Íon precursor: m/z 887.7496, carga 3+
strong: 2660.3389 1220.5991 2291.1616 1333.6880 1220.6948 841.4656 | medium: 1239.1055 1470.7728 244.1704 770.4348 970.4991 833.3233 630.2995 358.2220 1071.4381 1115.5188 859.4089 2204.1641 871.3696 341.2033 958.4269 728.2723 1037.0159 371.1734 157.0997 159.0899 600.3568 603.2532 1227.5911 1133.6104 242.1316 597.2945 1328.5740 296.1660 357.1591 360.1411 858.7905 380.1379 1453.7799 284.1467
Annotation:
m/z 157.0997: a2
m/z 159.0899: Imm-W
m/z 244.1704: y2
m/z 371.1734: b3
m/z 770.4348: y7
m/z 833.3233: b7
m/z 841.4656: y8
m/z 970.4991: y17-H2O^2+
m/z 1037.0159: y18^2+
m/z 1133.6104: y10
m/z 1220.5991: y11
m/z 1239.1055: y21^2+
m/z 1333.6880: y12
m/z 1470.7728: y13
Suggested sequence: SPWSMDENLMHISYEAGILENPK (confidence 90%)
Calculated monoisotopic mass: 2660.2251 Da
Matched intensity: 41%
Cleavages seen: 11 of 22
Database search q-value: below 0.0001
From protein: Argininosuccinate synthase (Ass1, P16460)
Species: Mus musculus
Order not shown by the fragments: S1-P2, S4-M5, D6-E7, N8-M10, Y14-E15, G17-N21, P22-K23

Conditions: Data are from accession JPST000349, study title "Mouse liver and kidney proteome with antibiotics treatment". The sample is from Mus musculus. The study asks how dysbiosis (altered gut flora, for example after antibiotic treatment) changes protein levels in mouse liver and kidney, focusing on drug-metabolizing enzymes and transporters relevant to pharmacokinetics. The peptides come from proteins digested with trypsin. Spectrometer: TripleTOF 5600.